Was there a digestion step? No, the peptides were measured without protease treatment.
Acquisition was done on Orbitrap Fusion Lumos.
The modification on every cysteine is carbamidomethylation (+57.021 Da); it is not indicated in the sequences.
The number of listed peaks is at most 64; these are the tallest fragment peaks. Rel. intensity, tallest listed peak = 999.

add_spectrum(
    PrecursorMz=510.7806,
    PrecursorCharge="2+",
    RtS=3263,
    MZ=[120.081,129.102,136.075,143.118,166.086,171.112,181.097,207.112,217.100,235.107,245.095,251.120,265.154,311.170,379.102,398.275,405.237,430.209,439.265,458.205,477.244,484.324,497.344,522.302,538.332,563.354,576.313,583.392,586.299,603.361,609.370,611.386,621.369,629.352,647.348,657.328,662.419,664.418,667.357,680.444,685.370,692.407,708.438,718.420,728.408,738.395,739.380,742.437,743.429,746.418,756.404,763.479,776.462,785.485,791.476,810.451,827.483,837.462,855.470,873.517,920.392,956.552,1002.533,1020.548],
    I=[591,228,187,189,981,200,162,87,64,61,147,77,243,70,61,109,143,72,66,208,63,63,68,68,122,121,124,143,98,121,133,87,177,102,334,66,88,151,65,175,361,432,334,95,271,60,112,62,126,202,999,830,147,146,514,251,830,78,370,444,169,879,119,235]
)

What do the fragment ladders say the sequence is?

The 2+ precursor ion, m/z 510.7806, has neutral mass 1019.547 Da.

Starting from water plus a proton (19.018), the y series reads from the C-terminus:
y1 166.086: +147.068 = F
y2 265.154: +99.068 = V
y(n) 563.354: +298.200 = an unread stretch
y(n) 662.419: +99.065 = V
y(n) 776.462: +114.043 = N
y(n) 873.517: +97.055 = P
From the last y ion up to MH+: 147.04 = M(+15.99)

b ladder (N-terminus first), start = proton (1.007):
b2 245.095: +244.088 = a gap that fits D + E, or M(+15.99) + P (order open)
b4 458.205: +213.110 = a gap that fits G + R, or N + V (order open)
b5 586.299: +128.094 = K
b6 685.370: +99.071 = V
b7 756.404: +71.034 = A
b8 855.470: +99.066 = V
From the last b ion up to MH+ less water: 147.07 = F

With a calculated mass of 1019.547 Da, M[Oxidation]PNVKVAVF is the matched peptide.

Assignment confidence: confident, 99%
What each peak is: 120.081 [Imm-F], 166.086 [y1], 181.097 [b2-CH4SO], 217.100 [a2], 245.095 [b2], 265.154 [y2], 311.170 [internal PNV], 398.275 [internal VKVA], 430.209 [a4], 439.265 [internal PNVK], 458.205 [b4], 522.302 [b5-CH4SO], 538.332 [internal PNVKV], 563.354 [y5], 586.299 [b5], 609.370 [internal PNVKVA], 621.369 [b6-CH4SO], 662.419 [y6], 667.357 [b6-H2O], 685.370 [b6], 692.407 [b7-CH4SO], 728.408 [a7], 738.395 [b7-H2O], 739.380 [b7-NH3], 756.404 [b7], 776.462 [y7], 791.476 [b8-CH4SO], 827.483 [a8], 837.462 [b8-H2O], 855.470 [b8], 873.517 [y8], 1020.548 [p]